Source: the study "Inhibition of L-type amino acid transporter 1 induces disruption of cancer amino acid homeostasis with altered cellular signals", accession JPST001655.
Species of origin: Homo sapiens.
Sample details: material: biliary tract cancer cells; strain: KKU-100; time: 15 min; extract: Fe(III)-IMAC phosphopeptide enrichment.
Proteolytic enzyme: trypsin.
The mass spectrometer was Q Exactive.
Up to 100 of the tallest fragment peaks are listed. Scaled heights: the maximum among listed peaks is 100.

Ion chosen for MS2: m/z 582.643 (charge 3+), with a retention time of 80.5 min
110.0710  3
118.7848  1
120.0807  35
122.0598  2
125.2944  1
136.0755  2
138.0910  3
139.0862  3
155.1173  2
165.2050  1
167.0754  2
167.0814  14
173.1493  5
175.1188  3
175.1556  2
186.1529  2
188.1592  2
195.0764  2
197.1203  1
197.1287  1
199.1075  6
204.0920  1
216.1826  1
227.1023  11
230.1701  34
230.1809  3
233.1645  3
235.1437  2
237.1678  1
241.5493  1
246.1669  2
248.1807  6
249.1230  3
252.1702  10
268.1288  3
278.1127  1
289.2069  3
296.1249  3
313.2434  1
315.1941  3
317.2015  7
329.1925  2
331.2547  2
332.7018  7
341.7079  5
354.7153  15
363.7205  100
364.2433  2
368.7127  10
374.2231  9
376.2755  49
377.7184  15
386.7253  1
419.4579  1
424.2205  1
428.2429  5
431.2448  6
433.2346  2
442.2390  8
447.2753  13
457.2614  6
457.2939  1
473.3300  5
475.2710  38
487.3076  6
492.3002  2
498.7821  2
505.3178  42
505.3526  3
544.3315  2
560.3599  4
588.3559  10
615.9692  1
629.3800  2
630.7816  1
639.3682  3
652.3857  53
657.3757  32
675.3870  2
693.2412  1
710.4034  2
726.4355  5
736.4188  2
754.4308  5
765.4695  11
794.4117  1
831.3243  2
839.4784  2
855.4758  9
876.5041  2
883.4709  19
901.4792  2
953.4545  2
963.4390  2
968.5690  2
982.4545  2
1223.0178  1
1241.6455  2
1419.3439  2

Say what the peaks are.
376.2755 y1 +K[+229.1629] | 505.3178 y2 +E | 652.3857 y3 +F | 765.4695 y4 +I | 317.2015 b1 +[+229.1629]-S | 374.2231 b2 +G | 475.2710 b3 +T | 588.3559 b4 +L | 487.3076 y2-H2O | 876.5041 y5-H2O | 457.2614 b3-H2O | 657.3757 b5-H3PO4 | 754.4308 b6-H3PO4 | 883.4709 b7-H3PO4 | 963.4390 b7-H2O | 289.2069 a1 | 447.2753 a3 | 560.3599 a4 | 199.1075 int. PE-CO | 227.1023 int. PE | 120.0807 immonium F | 230.1701 tag ion

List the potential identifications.
[+229.1629]-SGTLS[+79.9663]PEIFEK[+229.1629]
How sure: 0.99

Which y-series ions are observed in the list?
y1, y2, y3 and y4.

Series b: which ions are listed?
b1, b2, b3 and b4.